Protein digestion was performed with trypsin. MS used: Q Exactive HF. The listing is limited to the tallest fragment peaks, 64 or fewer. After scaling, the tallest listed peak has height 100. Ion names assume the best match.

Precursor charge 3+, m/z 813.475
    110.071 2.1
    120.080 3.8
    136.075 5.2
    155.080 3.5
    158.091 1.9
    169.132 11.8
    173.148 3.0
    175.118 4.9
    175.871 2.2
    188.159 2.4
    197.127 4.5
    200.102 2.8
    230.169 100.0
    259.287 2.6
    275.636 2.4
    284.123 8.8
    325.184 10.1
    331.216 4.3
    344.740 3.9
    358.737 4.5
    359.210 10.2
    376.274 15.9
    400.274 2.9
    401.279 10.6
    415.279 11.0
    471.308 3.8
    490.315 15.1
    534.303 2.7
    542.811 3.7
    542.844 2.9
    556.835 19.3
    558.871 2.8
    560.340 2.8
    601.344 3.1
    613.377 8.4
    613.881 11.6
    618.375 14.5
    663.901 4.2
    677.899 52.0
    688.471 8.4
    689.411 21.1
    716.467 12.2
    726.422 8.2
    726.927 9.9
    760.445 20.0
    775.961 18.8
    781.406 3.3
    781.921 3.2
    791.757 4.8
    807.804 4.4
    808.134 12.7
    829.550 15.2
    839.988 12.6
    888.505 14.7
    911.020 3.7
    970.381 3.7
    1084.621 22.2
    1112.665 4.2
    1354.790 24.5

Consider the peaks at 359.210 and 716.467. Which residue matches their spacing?
The gap equals 357.257 and corresponds to lysine (K) with a TMT 6/10/11-plex tag, which has a residue mass of 357.258.

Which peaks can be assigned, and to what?
376.274 → y1
490.315 → y2
618.375 → y3
689.411 → y4
760.445 → y5
888.505 → y6
1084.621 → y8
542.811 → y8(2+)
359.210 → b1
716.467 → b2
358.737 → b2(2+)
829.550 → b3
415.279 → b3(2+)
1112.665 → b6
556.835 → b6(2+)
613.377 → b7(2+)
1354.790 → b8
677.899 → b8(2+)
726.422 → b9(2+)
775.961 → b10(2+)
839.988 → b11(2+)
911.020 → b13(2+)
601.344 → y3-NH3
534.303 → y8-NH3(2+)
331.216 → a1
688.471 → a2
807.804 → precursor-NH3(3+)
155.080 → int(PG)
169.132 → int(PV-CO)
197.127 → int(PV)
200.102 → int(QA)
284.123 → int(PGE)
325.184 → int(PVQ)
230.169 → intact tag
613.881 → b7(2+) isotope
726.927 → b9(2+) isotope

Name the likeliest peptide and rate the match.
1. [TMT6plex]-EK[TMT6plex]LPGELEPVQAAQNK[TMT6plex] | 99%